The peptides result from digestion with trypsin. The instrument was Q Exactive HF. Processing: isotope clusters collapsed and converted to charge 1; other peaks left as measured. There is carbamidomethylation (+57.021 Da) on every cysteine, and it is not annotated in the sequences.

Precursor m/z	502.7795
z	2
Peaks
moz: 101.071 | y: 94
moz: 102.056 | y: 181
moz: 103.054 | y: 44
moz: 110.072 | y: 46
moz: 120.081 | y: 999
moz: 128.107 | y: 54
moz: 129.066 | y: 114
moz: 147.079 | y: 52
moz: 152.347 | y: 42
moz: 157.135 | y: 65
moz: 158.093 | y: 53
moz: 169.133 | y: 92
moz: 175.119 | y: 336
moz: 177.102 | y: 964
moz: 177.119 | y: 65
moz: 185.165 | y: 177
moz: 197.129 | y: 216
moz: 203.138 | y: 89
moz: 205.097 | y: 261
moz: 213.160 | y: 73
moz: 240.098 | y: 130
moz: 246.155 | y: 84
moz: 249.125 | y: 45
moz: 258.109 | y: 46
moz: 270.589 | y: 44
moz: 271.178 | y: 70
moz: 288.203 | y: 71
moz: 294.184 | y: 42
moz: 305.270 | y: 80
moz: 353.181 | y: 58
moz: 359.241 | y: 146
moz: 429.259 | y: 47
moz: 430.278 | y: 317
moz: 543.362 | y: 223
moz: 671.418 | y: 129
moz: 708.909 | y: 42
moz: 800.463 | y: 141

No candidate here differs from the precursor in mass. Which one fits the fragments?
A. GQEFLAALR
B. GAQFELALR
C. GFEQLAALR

The answer is GFEQLAALR, option C.

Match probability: 0.99
Labelled peaks: 101.07 immonium Q, 102.06 immonium E, 120.08 immonium F, 158.09 y1-NH3+, 175.12 y1+, 177.10 a2+, 205.10 b2+, 240.10 int. EQ-H2O, 258.11 int. EQ, 271.18 y2-NH3+, 288.20 y2+, 359.24 y3+, 430.28 y4+, 543.36 y5+, 671.42 y6+, 800.46 y7+